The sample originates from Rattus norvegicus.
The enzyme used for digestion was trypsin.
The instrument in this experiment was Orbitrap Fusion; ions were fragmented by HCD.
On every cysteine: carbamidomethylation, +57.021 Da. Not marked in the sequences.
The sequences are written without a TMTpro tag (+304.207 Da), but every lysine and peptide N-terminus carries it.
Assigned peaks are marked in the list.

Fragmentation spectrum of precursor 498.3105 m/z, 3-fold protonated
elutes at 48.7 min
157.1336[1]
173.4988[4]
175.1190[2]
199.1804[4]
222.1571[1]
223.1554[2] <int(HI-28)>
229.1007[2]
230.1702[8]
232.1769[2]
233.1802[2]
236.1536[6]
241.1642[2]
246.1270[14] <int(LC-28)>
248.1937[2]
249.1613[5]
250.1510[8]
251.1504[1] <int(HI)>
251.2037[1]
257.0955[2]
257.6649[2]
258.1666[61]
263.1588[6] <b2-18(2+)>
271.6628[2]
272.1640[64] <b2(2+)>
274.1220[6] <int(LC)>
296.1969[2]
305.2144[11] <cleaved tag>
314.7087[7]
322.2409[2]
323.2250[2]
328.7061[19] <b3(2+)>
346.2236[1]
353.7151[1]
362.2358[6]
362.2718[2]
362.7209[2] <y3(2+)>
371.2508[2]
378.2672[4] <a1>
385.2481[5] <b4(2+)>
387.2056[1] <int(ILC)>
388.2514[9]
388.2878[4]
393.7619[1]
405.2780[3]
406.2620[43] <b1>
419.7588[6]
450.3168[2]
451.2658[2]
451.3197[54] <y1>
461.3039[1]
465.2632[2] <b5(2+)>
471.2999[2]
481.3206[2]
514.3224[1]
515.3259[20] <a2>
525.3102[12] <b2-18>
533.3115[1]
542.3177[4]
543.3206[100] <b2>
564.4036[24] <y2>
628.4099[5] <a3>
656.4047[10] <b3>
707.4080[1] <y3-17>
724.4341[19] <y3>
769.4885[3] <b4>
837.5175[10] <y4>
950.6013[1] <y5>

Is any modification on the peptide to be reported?
None to report.

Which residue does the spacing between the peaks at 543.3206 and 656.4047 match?
Difference 113.0841, in line with leucine or isoleucine (L/I) (residue mass 113.0841).

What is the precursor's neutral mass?
1491.910 Da, calculated as (m/z − 1.00728) × 3.

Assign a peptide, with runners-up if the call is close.
THILCIK - good, 85%; alternatively THLLCLK - speculative, 10%